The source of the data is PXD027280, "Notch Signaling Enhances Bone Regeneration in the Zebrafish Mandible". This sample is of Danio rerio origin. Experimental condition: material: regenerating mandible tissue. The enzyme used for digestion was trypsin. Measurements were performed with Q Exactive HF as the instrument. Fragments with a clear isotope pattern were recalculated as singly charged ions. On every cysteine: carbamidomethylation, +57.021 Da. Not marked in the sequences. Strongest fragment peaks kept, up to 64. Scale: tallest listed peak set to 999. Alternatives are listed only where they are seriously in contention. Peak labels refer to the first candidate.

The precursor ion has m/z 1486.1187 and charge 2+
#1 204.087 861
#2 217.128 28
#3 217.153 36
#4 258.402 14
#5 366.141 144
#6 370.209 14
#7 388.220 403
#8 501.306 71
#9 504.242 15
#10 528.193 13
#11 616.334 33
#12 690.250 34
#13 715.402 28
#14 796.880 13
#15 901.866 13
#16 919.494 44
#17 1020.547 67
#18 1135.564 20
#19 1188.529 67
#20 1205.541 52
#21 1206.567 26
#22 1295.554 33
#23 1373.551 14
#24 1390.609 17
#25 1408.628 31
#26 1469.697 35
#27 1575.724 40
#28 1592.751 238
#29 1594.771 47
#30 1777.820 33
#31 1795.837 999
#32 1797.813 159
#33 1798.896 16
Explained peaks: 388.22 is y4; 501.31 is y5 +I; 616.33 is y6 +D; 715.40 is y7 +V; 919.49 is y9 +GF; 1020.55 is y10 +T; 1135.56 is y11 +D; 1205.54 is b12; 370.21 is y4-H2O; 1188.53 is b12-NH3; 204.09 is ox HexNAc; 366.14 is ox HexHexNAc; 528.19 is ox Hex2HexNAc; 796.88 is Y0++; 1592.75 is Y0; 1795.84 is Y1
Shortlist:
* NSAAN[Glycan:HexNAc2Hex6]DTGFVDIPSGK	good, 90%
PTMs: an N-glycan of composition HexNAc2Hex6 on N5
Molecular formula: C119H191N21O66
Calculated monoisotopic mass: 2970.2235 Da
Mass error: -0.2 ppm
Explained intensity: 84%
Bond coverage: 7 of 15
Source protein: Cathepsin La isoform X1 (ctsla, A0A8M2BCJ2)
Species: Danio rerio
Observed mass: 2970.223 Da